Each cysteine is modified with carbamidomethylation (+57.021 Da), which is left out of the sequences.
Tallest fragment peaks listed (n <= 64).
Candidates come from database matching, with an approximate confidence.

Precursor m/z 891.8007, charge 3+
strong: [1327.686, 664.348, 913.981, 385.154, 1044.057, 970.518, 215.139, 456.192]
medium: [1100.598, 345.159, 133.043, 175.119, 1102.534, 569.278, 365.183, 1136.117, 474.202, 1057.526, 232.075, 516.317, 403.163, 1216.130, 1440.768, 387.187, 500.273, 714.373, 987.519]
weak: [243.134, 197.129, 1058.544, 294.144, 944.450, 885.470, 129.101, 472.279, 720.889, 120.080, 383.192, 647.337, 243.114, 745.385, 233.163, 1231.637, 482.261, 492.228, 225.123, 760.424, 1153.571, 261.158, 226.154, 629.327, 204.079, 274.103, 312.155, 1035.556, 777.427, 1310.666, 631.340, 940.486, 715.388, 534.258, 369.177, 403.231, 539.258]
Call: ELCALFIGSELLPKDELNDLIDR, 0.99
Error: +2.7 ppm; Matched intensity: 79%; Precursor neutral mass: 2672.380 Da
Annotated peaks:
120.08 → imm F
133.04 → imm C(cam)
175.12 → y1
204.08 → internal-CA-28
215.14 → a2
225.12 → b2-18
226.15 → internal-PK
232.08 → internal-CA
233.16 → internal-LF-28
243.13 → b2
261.16 → internal-LF
274.10 → internal-GSE
345.16 → internal-LCA
385.15 → b3-18
387.19 → internal-IGSE
403.16 → b3
403.23 → y3
456.19 → b4-18
474.20 → b4
492.23 → internal-CALF
516.32 → y4
569.28 → b5-18
631.34 → y5
664.35 → y11^2
720.89 → y12^2
745.39 → y6
777.43 → y13^2
885.47 → y15^2
913.98 → y16^2
970.52 → y17^2
987.52 → y8
1044.06 → y18^2
1100.60 → y19^2
1102.53 → y9
1136.12 → y20^2
1216.13 → y21^2
1310.67 → y11-17
1327.69 → y11
1440.77 → y12

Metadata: Sample details: run type: standard. Which fragmentation method? HCD. The sample consists of synthetic peptides.